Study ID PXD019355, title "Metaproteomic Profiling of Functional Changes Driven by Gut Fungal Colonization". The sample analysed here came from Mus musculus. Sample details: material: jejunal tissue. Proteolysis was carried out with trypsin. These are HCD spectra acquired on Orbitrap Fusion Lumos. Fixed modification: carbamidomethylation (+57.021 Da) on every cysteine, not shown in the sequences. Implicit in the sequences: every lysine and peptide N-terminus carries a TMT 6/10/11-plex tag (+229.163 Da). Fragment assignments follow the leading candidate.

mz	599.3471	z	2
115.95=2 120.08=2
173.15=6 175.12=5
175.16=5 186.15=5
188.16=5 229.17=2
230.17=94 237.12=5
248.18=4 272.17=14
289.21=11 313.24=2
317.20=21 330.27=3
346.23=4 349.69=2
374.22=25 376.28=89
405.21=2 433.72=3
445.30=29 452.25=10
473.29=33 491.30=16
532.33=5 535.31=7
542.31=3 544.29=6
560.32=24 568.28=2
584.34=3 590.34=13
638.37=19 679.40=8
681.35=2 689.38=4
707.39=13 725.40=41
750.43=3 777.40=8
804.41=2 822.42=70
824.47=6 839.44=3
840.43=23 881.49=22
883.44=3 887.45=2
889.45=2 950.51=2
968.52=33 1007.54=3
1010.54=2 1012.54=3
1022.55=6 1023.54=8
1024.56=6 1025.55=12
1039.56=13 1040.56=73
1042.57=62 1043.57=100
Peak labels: 120.08 [immonium F] | 230.17 [tag ion] | 289.21 [a1] | 317.20 [b1] | 346.23 [a2] | 374.22 [b2] | 376.28 [y1] | 445.30 [a3] | 473.29 [b3] | 491.30 [y2] | 532.33 [a4] | 542.31 [b4-H2O] | 560.32 [b4] | 590.34 [prec-H2O++] | 638.37 [y3] | 679.40 [a5] | 689.38 [b5-H2O] | 707.39 [b5] | 725.40 [y4] | 804.41 [b6-H2O] | 822.42 [b6] | 824.47 [y5] | 881.49 [y6]
Match: SGVSFDK
Confidence: 0.99
PTMs: only the fixed ones
Chemical formula: C48[13C]8H90N10[15N]2O16
Theoretical neutral mass: 1196.6807 Da
Precursor error: -0.9 ppm
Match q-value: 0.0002
Peptide ends: one end was not made by the enzyme